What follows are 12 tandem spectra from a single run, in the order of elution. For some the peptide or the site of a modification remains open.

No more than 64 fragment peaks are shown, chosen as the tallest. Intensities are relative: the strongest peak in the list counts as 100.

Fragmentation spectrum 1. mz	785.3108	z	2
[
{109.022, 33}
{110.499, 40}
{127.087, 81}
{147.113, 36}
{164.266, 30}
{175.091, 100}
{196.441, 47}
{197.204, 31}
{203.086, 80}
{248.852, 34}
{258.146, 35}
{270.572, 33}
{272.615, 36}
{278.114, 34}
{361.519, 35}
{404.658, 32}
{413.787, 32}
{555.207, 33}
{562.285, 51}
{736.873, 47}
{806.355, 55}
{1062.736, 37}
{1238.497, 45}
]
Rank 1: AMENGNM[Oxidation]DEASQEK [very likely, 90%]
Modifications: oxidation on M7
Mass error: -0.8 ppm
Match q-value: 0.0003
Protein: Oxysterol-binding protein (OSBPL2, A0A671TZI1)
Assigned peaks: [(175.091, "a2+"), (203.086, "b2+"), (806.355, "y7+"), (562.285, "y5+"), (1238.497, "y11+"), (147.113, "y1+"), (258.146, "y2-H2O+")]

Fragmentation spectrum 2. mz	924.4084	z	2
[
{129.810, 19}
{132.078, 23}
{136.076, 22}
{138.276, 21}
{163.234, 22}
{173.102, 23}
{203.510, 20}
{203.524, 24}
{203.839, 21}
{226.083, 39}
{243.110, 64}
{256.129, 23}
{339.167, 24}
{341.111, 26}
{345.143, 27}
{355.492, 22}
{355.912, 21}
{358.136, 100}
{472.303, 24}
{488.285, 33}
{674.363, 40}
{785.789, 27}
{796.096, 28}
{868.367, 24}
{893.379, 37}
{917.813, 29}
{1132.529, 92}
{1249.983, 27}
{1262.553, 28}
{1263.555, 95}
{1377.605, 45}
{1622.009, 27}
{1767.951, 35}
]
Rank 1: NQDINPC[Carbamidomethyl]IEESDASQK [very likely, 90%]
Modifications: carbamidomethylation on C7
Mass error: +1.0 ppm
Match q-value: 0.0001
Protein: Coiled-coil-helix-coiled-coil-helix domain-containing protein 7 (CHCHD7, A0A671XEM7)
Assigned peaks: [(358.136, "b3+"), (1263.555, "y11+"), (243.110, "b2+"), (1377.605, "y12+"), (226.083, "b2-NH3+"), (893.379, "y8+"), (341.111, "b3-NH3+")]

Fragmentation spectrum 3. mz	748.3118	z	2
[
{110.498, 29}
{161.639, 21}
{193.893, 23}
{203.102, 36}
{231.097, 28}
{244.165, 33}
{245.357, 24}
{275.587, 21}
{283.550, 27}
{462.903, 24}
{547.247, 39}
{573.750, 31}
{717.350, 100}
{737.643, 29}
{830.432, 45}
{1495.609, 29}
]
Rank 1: TEDC[Carbamidomethyl]C[Carbamidomethyl]LGIDEAGR [very likely, 90%]
Modifications: carbamidomethylation on C4 and carbamidomethylation on C5
Mass error: +0.8 ppm
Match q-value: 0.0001
Protein: Ribonuclease (RNASEH2A, A0A671YHT2)
Assigned peaks: [(717.350, "y7+"), (830.432, "y8+"), (547.247, "y5+"), (203.102, "a2+"), (1495.609, "p+"), (231.097, "b2+")]

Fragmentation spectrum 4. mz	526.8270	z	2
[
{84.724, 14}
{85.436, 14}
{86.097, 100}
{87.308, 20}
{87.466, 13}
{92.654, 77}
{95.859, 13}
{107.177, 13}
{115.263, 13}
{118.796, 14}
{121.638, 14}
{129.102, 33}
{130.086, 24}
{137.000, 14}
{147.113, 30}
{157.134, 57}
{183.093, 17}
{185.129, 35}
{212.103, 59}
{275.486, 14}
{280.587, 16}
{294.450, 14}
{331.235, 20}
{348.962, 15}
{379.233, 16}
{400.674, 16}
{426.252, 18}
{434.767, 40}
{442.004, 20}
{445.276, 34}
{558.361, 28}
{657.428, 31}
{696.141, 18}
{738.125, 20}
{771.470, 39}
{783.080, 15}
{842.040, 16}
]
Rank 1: IAPNVINIAK [near certain, 99%]
Modifications: none
Mass error: +0.4 ppm
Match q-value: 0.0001
Protein: Fucolectin tachylectin-4 pentraxin-1 domain-containing protein (A0A671XPW7)
Assigned peaks: [(86.097, "imm. L/I"), (212.103, "internal PN"), (157.134, "a2+"), (434.767, "y8++"), (771.470, "y7+"), (185.129, "b2+"), (445.276, "y4+"), (129.102, "y1-H2O+"), (657.428, "y6+"), (147.113, "y1+"), (558.361, "y5+"), (130.086, "y1-NH3+"), (331.235, "y3+"), (426.252, "y8-NH3++")]

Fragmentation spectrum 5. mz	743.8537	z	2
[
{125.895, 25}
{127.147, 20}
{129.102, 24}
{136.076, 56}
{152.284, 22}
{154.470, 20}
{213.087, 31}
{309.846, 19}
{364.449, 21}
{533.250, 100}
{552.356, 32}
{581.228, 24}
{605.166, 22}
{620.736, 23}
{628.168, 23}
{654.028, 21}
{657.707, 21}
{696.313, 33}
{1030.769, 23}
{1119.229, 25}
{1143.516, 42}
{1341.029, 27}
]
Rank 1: ETLGYQVYPTC[Carbamidomethyl]R [very likely, 90%]
Modifications: carbamidomethylation on C11
Mass error: +0.4 ppm
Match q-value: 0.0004
Protein: Nardilysin b (N-arginine dibasic convertase) (NRDC, A0A671VPY5)
Assigned peaks: [(533.250, "y4+"), (136.076, "imm. Y"), (1143.516, "y9+"), (696.313, "y5+"), (213.087, "b2-H2O+")]

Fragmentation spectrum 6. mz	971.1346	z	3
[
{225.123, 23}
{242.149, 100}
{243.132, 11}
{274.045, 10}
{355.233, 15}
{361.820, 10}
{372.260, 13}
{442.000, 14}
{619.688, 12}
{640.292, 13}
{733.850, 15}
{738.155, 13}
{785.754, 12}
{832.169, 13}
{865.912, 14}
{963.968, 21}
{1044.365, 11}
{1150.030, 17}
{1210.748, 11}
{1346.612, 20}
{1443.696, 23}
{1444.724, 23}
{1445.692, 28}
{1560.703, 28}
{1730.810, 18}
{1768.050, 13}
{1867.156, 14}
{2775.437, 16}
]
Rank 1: LQIEEGAEDPVAVDVSEQQNGSEDKPK [very likely, 90%]
Modifications: none
Mass error: +3.1 ppm
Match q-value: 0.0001
Protein: EF-hand domain family, member D2 (EFHD2, A0A671TVG7)
Assigned peaks: [(242.149, "b2+"), (1445.692, "y13+"), (1560.703, "y14+"), (225.123, "b2-NH3+"), (963.968, "y18++"), (1346.612, "y12+"), (1730.810, "y16+"), (1150.030, "y22++"), (355.233, "b3+"), (865.912, "y16++"), (372.260, "y3+"), (243.132, "internal IE")]

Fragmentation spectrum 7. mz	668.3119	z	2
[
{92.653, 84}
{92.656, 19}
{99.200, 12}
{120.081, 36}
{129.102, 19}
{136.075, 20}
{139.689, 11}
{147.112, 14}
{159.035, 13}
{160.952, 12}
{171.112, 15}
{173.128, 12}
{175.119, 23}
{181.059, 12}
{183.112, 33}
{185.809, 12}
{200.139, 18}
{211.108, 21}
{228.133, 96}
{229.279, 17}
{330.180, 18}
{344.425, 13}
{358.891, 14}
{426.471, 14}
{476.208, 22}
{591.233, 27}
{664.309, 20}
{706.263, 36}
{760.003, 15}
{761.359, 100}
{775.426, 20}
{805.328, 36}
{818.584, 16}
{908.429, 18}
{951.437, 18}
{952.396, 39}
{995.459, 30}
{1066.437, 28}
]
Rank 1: LGVNFVDDGEDR [near certain, 99%]
Modifications: none
Mass error: -0.8 ppm
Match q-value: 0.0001
Protein: RNA binding motif protein 45 (RBM45, A0A671VN92)
Assigned peaks: [(952.396, "y8+"), (805.328, "y7+"), (706.263, "y6+"), (120.081, "imm. F"), (1066.437, "y9+"), (591.233, "y5+"), (175.119, "y1+"), (476.208, "y4+"), (171.112, "b2+")]
Likely interfering peptide: LNISFPATGC[Carbamidomethyl]QK (2+, m/z 668.34): y1+ 147.112, b2+ 228.133, y6+ 664.309, y7+ 761.359, y8+ 908.429, y9+ 995.459

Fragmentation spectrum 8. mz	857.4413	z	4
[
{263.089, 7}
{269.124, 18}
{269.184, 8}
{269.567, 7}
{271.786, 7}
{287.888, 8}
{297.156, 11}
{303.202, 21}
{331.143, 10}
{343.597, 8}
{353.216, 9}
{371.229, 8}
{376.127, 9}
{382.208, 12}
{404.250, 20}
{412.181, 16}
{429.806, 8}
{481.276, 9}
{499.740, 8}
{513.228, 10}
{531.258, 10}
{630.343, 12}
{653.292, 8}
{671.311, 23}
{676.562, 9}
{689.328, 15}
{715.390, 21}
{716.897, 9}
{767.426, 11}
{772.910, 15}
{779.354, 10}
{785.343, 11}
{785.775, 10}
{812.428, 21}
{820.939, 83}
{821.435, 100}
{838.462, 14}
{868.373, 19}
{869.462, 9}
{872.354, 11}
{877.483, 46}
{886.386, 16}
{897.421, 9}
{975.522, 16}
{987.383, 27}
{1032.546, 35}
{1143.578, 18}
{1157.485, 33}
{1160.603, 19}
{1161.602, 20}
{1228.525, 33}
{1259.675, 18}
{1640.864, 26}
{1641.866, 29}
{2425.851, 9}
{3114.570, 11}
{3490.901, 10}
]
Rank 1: SLIGC[Carbamidomethyl]GTPQGETSANTVLPNGLVQGHAYTVTGVK [very likely, 90%]
Modifications: carbamidomethylation on C5
Mass error: +3.3 ppm
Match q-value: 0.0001
Protein: Zgc:136872 (LOC115565930, A0A671WTC6)
Assigned peaks: [(821.435, "y8-NH3+"), (820.939, "y16++"), (877.483, "y17++"), (1032.546, "y10+"), (1641.866, "y16+ M+1"), (1640.864, "y16+"), (671.311, "b7-H2O+"), (715.390, "y14++"), (303.202, "y3+"), (812.428, "y16-NH3++"), (1161.602, "y11+ M+1"), (404.250, "y4+"), (1160.603, "y11+"), (1143.578, "y11-NH3+"), (269.124, "internal PNG"), (1259.675, "y12+"), (975.522, "y9+"), (412.181, "internal PQGE"), (689.328, "b7+"), (838.462, "y8+"), (630.343, "y12++"), (382.208, "internal LPNG"), (767.426, "y7+"), (513.228, "internal PQGET"), (331.143, "internal IGC[Carbamidomethyl]"), (531.258, "b5+"), (897.421, "b9-NH3+"), (376.127, "internal GC[Carbamidomethyl]GT"), (481.276, "internal PNGLV"), (353.216, "b4-H2O+"), (371.229, "b4+")]

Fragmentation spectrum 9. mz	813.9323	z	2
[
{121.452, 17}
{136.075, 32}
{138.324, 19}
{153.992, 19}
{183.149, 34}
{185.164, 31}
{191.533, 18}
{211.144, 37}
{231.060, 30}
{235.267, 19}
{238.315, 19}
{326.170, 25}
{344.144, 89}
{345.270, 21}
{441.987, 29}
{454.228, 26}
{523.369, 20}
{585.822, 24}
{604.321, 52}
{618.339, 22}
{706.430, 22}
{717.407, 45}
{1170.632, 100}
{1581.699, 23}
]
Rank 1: DDIIPLDQVSALEAK [very likely, 90%]
Modifications: none
Mass error: -0.7 ppm
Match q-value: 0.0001
Protein: Carboxymethylenebutenolidase homolog (CMBL, A0A671XEN8)
Assigned peaks: [(1170.632, "y11+"), (344.144, "b3+"), (717.407, "y7+"), (211.144, "internal IP"), (183.149, "internal IP-CO"), (231.060, "b2+"), (454.228, "internal PLDQ"), (326.170, "internal PLD"), (585.822, "y11++"), (618.339, "y6+")]

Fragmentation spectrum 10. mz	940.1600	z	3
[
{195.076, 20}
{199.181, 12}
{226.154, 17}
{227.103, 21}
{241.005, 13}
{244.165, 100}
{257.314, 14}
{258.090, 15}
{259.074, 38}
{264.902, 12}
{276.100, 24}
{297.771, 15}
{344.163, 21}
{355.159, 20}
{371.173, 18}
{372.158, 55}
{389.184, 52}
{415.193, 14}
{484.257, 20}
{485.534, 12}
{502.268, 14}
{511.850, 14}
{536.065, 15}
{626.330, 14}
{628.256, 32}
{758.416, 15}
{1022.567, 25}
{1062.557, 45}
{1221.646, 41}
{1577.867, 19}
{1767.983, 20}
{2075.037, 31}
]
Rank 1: QM[Oxidation]LLPEQSADLLLEAQAATGHIIDPK [toss-up, 60%] / anything else [toss-up, 40%]
Assigned peaks: [(244.165, "y2+"), (372.158, "b3-NH3+"), (389.184, "b3+"), (1221.646, "y12+"), (259.074, "b2-NH3+"), (628.256, "internal PEQSAD"), (1022.567, "y10+"), (276.100, "b2+"), (227.103, "internal PE"), (484.257, "b4-H2O+"), (355.159, "internal PEQ"), (371.173, "b3-H2O+"), (226.154, "y2-H2O+"), (258.090, "b2-H2O+"), (502.268, "b4+")]

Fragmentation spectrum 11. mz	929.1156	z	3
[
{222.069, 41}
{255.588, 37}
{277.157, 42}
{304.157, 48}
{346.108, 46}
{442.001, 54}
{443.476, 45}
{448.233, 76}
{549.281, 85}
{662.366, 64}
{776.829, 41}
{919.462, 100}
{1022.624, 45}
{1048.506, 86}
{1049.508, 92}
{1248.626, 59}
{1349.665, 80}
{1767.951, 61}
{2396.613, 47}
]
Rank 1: YAM[Oxidation]QLQGLQC[Carbamidomethyl]QVTSLEEQLTC[Carbamidomethyl]LR [very likely, 90%]
Modifications: oxidation on M3, carbamidomethylation on C10 and carbamidomethylation on C21
Mass error: +0.2 ppm
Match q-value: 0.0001
Protein: Keratin 15 (krt94, A0A671TYG0)
Assigned peaks: [(919.462, "y7+"), (1049.508, "b9+"), (1048.506, "y8+"), (549.281, "y4+"), (1349.665, "y11+"), (448.233, "y3+"), (662.366, "y5+"), (1248.626, "y10+")]

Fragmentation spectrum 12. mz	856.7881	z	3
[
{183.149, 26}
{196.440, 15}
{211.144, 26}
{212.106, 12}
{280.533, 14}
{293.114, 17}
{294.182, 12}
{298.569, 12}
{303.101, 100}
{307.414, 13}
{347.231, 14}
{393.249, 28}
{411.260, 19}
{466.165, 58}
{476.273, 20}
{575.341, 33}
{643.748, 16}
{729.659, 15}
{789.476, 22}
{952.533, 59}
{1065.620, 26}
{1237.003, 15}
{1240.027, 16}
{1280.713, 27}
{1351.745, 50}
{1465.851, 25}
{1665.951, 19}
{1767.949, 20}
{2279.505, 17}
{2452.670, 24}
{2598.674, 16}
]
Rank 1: [Acetyl]-MEYVEPILSIASQIYTLVETVK [very likely, 90%]
Modifications: acetylation on the N-terminus
Mass error: -0.8 ppm
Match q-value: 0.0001
Protein: Mixed lineage kinase domain like pseudokinase (MLKL, A0A671U353)
Assigned peaks: [(303.101, "b2+"), (952.533, "y8+"), (466.165, "b3+"), (1351.745, "y12+"), (575.341, "y5+"), (1280.713, "y11+"), (1065.620, "y9+"), (183.149, "internal PI-CO"), (211.144, "internal PI"), (789.476, "y7+"), (476.273, "y4+"), (411.260, "internal PILS"), (293.114, "internal EY"), (347.231, "y3+")]

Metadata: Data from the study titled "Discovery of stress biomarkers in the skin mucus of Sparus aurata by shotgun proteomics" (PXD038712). Derived from Sparus aurata. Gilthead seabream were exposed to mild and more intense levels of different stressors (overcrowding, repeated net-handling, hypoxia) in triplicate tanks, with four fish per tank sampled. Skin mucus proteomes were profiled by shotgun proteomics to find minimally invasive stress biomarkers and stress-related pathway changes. The sample: material: skin mucus; treatment: hypoxia. Enzymatic digestion was performed using trypsin. Source instrument: Q Exactive.